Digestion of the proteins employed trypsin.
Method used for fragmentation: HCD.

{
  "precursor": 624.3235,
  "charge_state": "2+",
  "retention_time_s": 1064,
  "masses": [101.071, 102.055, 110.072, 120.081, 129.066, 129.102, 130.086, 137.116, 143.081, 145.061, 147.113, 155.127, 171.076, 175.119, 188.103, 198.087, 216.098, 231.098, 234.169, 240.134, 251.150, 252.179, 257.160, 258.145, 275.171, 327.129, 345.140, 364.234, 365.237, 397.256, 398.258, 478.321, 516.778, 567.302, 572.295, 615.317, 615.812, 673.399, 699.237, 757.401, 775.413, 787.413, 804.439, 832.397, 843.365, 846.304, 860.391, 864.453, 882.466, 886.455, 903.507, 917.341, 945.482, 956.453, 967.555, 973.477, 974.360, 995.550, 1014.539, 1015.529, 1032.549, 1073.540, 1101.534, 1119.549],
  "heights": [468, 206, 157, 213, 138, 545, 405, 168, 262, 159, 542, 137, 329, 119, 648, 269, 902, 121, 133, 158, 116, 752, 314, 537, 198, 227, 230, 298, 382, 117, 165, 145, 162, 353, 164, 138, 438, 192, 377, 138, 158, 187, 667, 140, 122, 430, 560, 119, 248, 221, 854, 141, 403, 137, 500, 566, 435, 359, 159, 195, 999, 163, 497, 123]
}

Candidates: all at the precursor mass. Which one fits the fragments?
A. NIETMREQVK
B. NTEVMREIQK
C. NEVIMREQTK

Choice B, NTEVMREIQK. How many b and y ions does each candidate match? 3 for A, 13 for B and 3 for C.

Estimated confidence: very high
Assigned peaks:
1032.549  y8
216.098  b2
903.507  y7
804.439  y6
188.103  a2
973.477  b8
860.391  b7
129.102  y1-H2O
147.113  y1
258.145  y2-NH3
1101.534  b9
101.071  Q immonium
615.812  p-NH3^2
130.086  y1-NH3
945.482  a8
567.302  y9^2
257.160  y2-H2O
198.087  b2-H2O
345.140  b3
327.129  b3-H2O
102.055  E immonium
275.171  y2
1015.529  y8-NH3
673.399  y5
787.413  y6-NH3
1073.540  a9
516.778  y8^2
1014.539  y8-H2O
832.397  a7
615.317  p-H2O^2
956.453  b8-NH3
843.365  b7-NH3
231.098  int. TE